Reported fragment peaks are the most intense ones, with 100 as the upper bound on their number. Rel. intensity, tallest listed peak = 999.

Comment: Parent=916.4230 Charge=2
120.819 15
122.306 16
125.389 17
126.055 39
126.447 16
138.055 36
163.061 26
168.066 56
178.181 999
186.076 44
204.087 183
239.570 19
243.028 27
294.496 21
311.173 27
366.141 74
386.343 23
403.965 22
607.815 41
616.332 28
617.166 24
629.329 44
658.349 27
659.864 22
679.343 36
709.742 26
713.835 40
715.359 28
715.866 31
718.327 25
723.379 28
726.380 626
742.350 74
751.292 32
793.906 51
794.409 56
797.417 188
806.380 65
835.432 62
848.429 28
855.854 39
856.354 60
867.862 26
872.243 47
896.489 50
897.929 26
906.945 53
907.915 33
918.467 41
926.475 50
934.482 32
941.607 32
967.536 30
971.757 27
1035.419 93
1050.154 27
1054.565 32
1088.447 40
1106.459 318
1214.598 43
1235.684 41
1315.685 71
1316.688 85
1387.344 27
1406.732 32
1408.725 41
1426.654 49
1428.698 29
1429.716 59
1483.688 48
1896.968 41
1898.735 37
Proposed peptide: GYQGPDC(+57.02)SAVAPPEDLR
Confidence: secure, 99%
Modifications: carbamidomethylation on C7
Chemical formula: C77H118N22O28S
Calculated mass: 1830.8207 Da
Error: +5.9 ppm
Matched intensity: 36%
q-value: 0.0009
Order not shown by the fragments: G1-Y2, P5-D6, P13-R17
Annotated peaks:
- 629.329: y5
- 713.835: y13²⁺
- 726.380: y6
- 742.350: y14²⁺
- 797.417: y7
- 806.380: y15²⁺
- 896.489: y8
- 907.915: p-NH3²⁺
- 967.536: y9
- 1035.419: b10
- 1054.565: y10
- 1088.447: b11-H2O
- 1106.459: b11
- 1214.598: y11
- 1426.654: y13
- 1483.688: y14

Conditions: Experimental condition: organism: Mus musculus; material: brain; treatment: fucosidase. Cleaved with trypsin. Run on Orbitrap Fusion Lumos, fragmented with HCD.